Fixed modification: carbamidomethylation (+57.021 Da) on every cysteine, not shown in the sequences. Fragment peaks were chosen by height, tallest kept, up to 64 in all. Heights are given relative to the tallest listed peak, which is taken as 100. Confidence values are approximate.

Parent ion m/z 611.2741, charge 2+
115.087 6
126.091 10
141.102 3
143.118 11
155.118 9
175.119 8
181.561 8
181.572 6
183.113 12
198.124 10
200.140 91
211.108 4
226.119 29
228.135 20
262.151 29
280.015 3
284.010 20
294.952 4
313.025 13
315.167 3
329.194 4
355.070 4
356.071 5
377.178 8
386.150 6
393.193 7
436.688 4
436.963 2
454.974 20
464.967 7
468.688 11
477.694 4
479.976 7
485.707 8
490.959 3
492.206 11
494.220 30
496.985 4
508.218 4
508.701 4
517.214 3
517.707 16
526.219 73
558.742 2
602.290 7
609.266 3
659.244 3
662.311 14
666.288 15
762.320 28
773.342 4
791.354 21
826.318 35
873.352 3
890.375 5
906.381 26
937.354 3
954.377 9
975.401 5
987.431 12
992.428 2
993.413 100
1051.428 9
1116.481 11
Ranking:
1. GIPQCGTDAM[Oxidation]R (near certain)
Formula: C47H80N16O18S2 | Precursor mass error: +4.8 ppm | Intensity explained: 35% | Cleavages seen: 8 of 10 | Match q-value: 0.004 | Protein: Valine--tRNA ligase, mitochondrial (VAS1, P07806) | Residues: 754-764 | Organism: Saccharomyces cerevisiae | Termini: one end was not made by the enzyme | Order not fixed by the main ion series: G1-I2, A9-M10
Peak annotations:
a2	143.12
y1	175.12
y3-CH4SO	329.19
int. PQC	386.15
y3	393.19
y8-H2O++	468.69
y8++	477.69
y9-CH4SO++	494.22
y4	508.22
y9-H2O++	517.21
y9-NH3++	517.71
y9++	526.22
y6-CH4SO	602.29
y5	609.27
int. PQCGTD	659.24
y6	666.29
y7-CH4SO	762.32
y7	826.32
y8-CH4SO	890.38
y8-NH3	937.35
y8	954.38
y9-CH4SO	987.43
y9	1051.43

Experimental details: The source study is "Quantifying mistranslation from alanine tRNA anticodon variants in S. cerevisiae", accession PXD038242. The biological source of the sample is Saccharomyces cerevisiae. Conditions of this sample: material: cells; medium: medium lacking leucine and uracil. The protease used was trypsin. The measurements used Orbitrap Eclipse as the mass spectrometer and HCD for fragmentation.